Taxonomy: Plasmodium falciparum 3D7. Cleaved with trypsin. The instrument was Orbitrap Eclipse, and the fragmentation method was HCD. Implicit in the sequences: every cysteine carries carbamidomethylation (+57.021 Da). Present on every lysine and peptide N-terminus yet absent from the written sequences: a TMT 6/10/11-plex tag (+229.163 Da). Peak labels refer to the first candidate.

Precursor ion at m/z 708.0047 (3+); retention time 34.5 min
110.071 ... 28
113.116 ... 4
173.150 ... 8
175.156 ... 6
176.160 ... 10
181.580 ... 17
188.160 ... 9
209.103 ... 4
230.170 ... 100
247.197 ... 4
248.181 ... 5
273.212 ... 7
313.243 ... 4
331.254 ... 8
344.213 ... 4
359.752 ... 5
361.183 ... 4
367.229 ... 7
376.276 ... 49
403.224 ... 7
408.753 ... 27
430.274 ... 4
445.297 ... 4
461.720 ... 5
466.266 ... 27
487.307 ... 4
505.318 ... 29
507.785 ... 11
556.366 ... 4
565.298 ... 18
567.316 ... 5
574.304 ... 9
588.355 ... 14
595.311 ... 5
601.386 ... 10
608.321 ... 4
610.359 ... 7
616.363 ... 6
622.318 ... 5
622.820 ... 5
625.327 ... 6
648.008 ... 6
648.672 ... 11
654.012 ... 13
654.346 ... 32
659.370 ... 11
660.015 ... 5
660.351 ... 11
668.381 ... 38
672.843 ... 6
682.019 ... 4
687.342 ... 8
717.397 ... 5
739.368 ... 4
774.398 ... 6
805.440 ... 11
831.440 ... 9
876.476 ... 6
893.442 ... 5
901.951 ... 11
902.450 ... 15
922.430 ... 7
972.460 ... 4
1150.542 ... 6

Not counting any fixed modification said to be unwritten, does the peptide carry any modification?
Yes. Modification entry: phosphorylation on T5 and oxidation on M9.

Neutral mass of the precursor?
From (m/z − 1.00728) × 3 we get 2120.992 Da.

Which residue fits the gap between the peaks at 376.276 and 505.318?
The observed gap, 129.042, agrees with the residue mass of glutamate (E), 129.043.

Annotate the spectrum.
376.276  y1 +K
505.318  y2 +E
408.753  b3++ +KND
466.266  b4++ +D
487.307  y2-H2O
588.355  y3-CH4SO
717.397  y4-CH4SO
831.440  y5-CH4SO
507.785  b5-H3PO4++
565.298  b6-H3PO4++
622.318  b7-H3PO4++
230.170  cleaved tag
622.820  b7-H3PO4++ isotope

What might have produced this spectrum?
{"KNDDT(ph)DNEM(ox)EK": "99%"}

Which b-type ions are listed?
b3 and b4.

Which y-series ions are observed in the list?
y1 and y2.